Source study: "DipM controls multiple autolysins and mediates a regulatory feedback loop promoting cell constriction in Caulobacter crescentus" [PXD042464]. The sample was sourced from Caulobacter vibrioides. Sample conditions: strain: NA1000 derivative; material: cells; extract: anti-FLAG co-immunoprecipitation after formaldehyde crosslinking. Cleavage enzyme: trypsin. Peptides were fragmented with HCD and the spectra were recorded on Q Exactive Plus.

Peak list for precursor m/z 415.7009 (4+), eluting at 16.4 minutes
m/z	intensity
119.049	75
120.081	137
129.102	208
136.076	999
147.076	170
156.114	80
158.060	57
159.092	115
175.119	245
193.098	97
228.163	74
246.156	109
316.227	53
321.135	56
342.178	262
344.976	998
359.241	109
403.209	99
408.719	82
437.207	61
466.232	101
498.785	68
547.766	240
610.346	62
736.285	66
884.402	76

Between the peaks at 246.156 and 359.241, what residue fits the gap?
Delta = 113.085; match: leucine or isoleucine (L/I) (residue mass 113.084).

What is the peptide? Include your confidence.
{"M[+15.9949]RVYYDRDADLAR": 0.90}

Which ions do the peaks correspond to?
- 136.076: immonium Y
- 175.119: y1
- 246.156: y2
- 359.241: y3
- 403.209: b3
- 408.719: y7++
- 466.232: y8++
- 547.766: y9++

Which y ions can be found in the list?
y1, y2, y3, y7, y8 and y9.

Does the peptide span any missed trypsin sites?
The missed-cleavage count is 2, with no cut after R2 and R7.

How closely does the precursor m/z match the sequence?
The calculated m/z comes out at 415.7031, for an error of -5.4 ppm.